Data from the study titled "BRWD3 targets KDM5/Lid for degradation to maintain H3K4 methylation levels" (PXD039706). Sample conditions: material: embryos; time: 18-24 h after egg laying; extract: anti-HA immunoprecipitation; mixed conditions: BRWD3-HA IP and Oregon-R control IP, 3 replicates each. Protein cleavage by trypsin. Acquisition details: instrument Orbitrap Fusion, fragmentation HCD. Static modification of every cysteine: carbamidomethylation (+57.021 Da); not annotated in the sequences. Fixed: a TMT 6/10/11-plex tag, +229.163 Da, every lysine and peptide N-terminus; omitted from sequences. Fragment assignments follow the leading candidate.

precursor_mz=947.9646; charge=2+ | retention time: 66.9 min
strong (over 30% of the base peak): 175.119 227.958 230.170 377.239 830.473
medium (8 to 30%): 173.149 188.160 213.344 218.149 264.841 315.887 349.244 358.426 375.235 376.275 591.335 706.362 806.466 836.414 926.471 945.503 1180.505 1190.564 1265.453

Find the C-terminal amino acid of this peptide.
Arginine, R.

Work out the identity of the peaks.
y1 (175.119), cleaved tag (230.170), a1 (349.244), y3 (375.235), b1 (377.239), b3 (591.335), b4 (706.362), y8 (830.473), y9 (945.503)

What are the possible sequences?
1. FVDDEDDGGVELTVR, probability 0.99

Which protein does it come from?
Importin-9 (Ipo9, Q9VGP4), residues 379 to 393.

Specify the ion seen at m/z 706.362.
For m/z 706.362, the assignment is b4: the first 4 residues (FVDD), charge 1+.

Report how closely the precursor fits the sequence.
The calculated m/z equals 947.9652; accordingly, the error equals -0.7 ppm.